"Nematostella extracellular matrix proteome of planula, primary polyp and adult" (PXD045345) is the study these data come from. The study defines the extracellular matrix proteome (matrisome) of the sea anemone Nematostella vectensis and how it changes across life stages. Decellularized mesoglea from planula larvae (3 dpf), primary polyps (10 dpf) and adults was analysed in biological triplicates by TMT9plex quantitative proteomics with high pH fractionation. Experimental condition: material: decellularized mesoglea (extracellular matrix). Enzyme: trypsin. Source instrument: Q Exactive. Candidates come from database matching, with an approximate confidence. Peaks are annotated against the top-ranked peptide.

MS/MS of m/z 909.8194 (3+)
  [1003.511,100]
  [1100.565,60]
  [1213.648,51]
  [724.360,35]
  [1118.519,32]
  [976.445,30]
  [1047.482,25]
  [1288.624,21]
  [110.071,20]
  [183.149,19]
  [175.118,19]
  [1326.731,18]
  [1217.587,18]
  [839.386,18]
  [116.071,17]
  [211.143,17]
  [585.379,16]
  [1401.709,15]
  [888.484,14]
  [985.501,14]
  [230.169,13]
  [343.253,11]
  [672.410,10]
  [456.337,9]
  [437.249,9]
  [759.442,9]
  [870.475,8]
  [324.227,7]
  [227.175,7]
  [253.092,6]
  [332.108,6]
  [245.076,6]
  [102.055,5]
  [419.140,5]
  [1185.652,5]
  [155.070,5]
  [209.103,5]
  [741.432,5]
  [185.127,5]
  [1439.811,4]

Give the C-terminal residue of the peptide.
That is arginine (R).

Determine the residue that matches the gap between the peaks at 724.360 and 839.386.
Here the gap is 115.026, a match for aspartate (D) with its residue mass of 115.027.

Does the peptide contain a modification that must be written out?
Yes - a TMT 6/10/11-plex tag on the N-terminus.

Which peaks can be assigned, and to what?
102.055,immonium E
110.071,immonium H
175.118,y1+
183.149,internal PL-CO
185.127,internal LA
209.103,internal AH
211.143,internal PL
227.175,internal LI
230.169,whole tag
245.076,internal ED
253.092,internal HD
324.227,internal PLI
332.108,internal SED
343.253,b1+
419.140,internal SSED
437.249,y3+
456.337,b2+
585.379,b3+
672.410,b4+
724.360,y6+
741.432,b5-H2O+
759.442,b5+
839.386,y7+
870.475,b6-H2O+
888.484,b6+
976.445,y8+
985.501,b7-H2O+
1003.511,b7+
1047.482,y9+
1100.565,b8+
1118.519,y10+
1185.652,a9+
1213.648,b9+
1217.587,y11+
1288.624,y12+
1326.731,b10+
1401.709,y13+
1439.811,b11+

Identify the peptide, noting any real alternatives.
[TMT6plex]-LLESSEDPLILAVAAHDTGEYVR (confidence 0.99)

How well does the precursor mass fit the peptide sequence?
Since the calculated m/z is 909.8183, the error works out to +1.2 ppm.

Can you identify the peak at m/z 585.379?
m/z 585.379 = b3+; the first 3 residues (LLE), charge 1+.

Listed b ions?
b1, b2, b3, b4, b5, b6, b7, b8, b9, b10 and b11.

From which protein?
V-type proton ATPase subunit H (NEMVEDRAFT_v1g164874, A7S0D1), residues 372 to 394.